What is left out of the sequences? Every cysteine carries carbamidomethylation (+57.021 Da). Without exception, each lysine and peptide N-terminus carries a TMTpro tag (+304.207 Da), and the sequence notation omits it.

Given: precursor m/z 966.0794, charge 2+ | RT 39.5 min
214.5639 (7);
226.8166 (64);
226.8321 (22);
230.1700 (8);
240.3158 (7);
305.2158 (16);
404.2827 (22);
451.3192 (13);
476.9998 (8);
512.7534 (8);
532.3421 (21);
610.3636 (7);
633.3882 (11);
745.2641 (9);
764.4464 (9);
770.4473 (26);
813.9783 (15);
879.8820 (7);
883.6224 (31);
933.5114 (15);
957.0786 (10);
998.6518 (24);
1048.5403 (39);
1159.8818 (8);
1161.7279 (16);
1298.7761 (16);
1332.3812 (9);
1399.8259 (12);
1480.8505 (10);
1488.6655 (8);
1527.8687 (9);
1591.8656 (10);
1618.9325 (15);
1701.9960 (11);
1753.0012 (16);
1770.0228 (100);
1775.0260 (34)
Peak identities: 1048.54 b6; 883.62 y2; 770.45 b4; 998.65 y3; 404.28 b1; 532.34 b2; 1161.73 y4; 305.22 intact tag; 1298.78 y5; 933.51 b5; 451.32 y1; 1399.83 y6; 633.39 b3; 1480.85 b7; 957.08 precursor-H2O^2+; 764.45 y7^2+; 1527.87 y7
Hits:
1) VQTHYDKK (secure)
PTMs: only the fixed ones | Formula: C69[13C]21H146N16[15N]6O23 | Calculated mass: 1930.1458 Da | Precursor error: -0.8 ppm | Explained intensity: 45% | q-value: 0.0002 | Species: Bdellovibrio bacteriovorus

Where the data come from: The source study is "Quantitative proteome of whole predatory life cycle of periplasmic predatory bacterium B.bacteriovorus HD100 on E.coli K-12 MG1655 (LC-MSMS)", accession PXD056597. In terms of species, the sample is from Bdellovibrio bacteriovorus HD100. Experimental condition: strain: HD100 and K-12 MG1655; material: cell pellet; genotype: wild type; medium: Ca/HEPES buffer. Proteins were cut into peptides with trypsin. These spectra were measured on Orbitrap Fusion Lumos.